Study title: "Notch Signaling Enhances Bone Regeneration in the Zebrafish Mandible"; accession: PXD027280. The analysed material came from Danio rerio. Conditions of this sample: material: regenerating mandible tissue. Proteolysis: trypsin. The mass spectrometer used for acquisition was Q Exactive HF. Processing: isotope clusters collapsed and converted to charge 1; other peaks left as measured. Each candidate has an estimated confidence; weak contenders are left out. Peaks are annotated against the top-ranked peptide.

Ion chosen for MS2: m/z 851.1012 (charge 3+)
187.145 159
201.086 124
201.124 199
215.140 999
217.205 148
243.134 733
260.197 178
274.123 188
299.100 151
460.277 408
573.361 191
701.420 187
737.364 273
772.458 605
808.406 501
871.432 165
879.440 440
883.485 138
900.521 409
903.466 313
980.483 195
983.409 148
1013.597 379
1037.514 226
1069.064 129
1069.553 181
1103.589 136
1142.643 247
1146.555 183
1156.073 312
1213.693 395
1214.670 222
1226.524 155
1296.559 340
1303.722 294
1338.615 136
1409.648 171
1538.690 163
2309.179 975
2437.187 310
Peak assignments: y2 +LK 260.20, y4 +AE 460.28, y5 +I 573.36, y6 +Q 701.42, y7 +A 772.46, y8 +Q 900.52, y9 +L 1013.60, y10 +E 1142.64, y11 +A 1213.69, y19 2+ 1069.06, y21 +GD 2309.18, b2 +LE 243.13, b12 1338.62, b13 +A 1409.65, b14 +E 1538.69, b21 2+ 1146.56, y8-NH3 883.49, b19-H2O 2+ 1037.51, a2 215.14, AE internal 201.09
Peptide matches:
1. LEGDSTELHDQIAELQAQIAELK [very strong, 99%]
Mods: none
Calculated mass: 2550.2813 Da
Backbone bonds with an ion: 11 of 22
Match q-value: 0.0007
Taxon: Danio rerio
Precursor neutral mass: 2550.282 Da
Order not shown by the fragments: L1-E2, G3-D4, S5-I12, A20-E21, L22-K23